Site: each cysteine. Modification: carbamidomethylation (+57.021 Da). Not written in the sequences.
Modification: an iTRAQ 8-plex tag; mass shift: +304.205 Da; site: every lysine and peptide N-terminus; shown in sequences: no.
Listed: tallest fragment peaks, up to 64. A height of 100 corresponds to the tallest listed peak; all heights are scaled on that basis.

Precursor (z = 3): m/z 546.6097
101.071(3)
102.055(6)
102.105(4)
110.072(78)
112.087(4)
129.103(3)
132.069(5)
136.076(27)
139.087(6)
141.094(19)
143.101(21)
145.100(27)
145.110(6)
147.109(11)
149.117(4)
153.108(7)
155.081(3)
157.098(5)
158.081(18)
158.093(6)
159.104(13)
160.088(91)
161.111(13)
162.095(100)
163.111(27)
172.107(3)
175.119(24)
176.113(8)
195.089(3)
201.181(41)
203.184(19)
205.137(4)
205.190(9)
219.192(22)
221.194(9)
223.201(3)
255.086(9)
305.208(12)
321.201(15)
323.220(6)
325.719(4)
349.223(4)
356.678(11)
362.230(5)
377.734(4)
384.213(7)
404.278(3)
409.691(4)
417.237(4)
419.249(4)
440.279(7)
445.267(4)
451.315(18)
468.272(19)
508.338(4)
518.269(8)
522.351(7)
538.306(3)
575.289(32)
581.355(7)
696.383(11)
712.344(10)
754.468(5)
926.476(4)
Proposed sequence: YIDTEHGGSQAR
How sure: almost certain
Monoisotopic mass: 1636.8112 Da
Mass error: -2.4 ppm
Backbone bonds with an ion: 7 of 11
Protein: Protein transport protein Sec23A (SEC23A, Q15436)
Organism: Homo sapiens
Observed mass: 1636.807 Da
Fragment ions: imm H at 110.072 | y6 at 575.289 | imm Y at 136.076 | y1 at 175.119 | b1 at 468.272 | y7^2+ at 356.678 | b3 at 696.383 | y7 at 712.344 | y5 at 518.269 | a1 at 440.279 | b2 at 581.355 | y1-NH3 at 158.093 | imm E at 102.055 | imm R-NH3 at 112.087 | b5 at 926.476 | imm Q at 101.071

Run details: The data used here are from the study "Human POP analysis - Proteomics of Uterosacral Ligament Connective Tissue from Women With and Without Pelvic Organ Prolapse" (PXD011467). Sample: Homo sapiens. Tissue ground in liquid nitrogen, extracted in SDS/DTT/Tris buffer at 95 °C with sonication, tryptic digestion, iTRAQ labelling, LC-MS/MS on a Q Exactive. The sample: material: uterosacral ligament connective tissue. Peptides were produced with trypsin as the protease. Acquisition instrument: Q Exactive.